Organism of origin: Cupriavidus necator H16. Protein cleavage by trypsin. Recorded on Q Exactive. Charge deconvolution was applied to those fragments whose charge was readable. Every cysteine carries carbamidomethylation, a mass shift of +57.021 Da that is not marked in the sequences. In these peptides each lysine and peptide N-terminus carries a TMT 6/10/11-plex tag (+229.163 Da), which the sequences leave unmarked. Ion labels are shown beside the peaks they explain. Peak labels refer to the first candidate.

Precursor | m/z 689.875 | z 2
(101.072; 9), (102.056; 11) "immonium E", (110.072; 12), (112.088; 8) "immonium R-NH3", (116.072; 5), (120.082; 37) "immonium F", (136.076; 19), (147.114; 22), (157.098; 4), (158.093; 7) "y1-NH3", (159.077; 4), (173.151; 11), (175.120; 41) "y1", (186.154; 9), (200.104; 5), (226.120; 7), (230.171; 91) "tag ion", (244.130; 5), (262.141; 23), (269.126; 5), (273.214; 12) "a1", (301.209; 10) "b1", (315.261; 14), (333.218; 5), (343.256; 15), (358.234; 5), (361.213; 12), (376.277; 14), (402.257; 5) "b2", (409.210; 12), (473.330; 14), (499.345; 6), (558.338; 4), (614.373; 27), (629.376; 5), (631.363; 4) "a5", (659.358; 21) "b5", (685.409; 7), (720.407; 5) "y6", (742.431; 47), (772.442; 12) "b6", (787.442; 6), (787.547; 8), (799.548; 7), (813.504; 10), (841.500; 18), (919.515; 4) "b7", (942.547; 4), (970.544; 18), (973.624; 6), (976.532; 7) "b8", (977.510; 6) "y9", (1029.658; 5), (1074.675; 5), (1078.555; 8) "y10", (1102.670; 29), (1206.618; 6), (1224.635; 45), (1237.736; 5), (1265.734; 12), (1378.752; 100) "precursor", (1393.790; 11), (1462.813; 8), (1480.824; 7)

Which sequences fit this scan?
ATAGEIFGVER [90%]

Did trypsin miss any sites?
None present.

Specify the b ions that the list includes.
b1, b2, b5, b6, b7 and b8.

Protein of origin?
DNA polymerase I (polA, Q0K851), residues 746 to 756.